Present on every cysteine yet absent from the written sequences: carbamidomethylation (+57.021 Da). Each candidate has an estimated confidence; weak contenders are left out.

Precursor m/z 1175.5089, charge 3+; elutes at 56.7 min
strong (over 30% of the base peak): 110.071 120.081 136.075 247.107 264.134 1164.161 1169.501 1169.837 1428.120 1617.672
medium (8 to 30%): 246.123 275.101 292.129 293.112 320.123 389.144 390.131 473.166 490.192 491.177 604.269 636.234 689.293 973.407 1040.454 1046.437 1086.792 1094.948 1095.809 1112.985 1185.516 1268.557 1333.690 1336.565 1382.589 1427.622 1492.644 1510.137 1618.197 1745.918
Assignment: QYDTYGEEGLKDGHQSSHGDIFSHFFGDFGF [60%]
Observed mass: 3523.505 Da
Peak assignments: y6 = 689.293 | y8 = 973.407 | y10++ = 604.269 | y13 = 1492.644 | y26++ = 1427.622 | b2 = 292.129 | b2-NH3 = 275.101 | b3-H2O = 389.144 | b3-NH3 = 390.131 | b4-H2O = 490.192 | b4-NH3 = 491.177 | b12-NH3 = 1382.589 | b24-NH3++ = 1336.565 | a2 = 264.134 | p-H2O+++ = 1169.501 | p-NH3+++ = 1169.837 | FGD internal = 320.123 | imm. H = 110.071 | imm. F = 120.081 | imm. Y = 136.075 | y26++ iso1 = 1428.120

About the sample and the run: The biological source of the sample is Homo sapiens. Fragment ions were generated by HCD.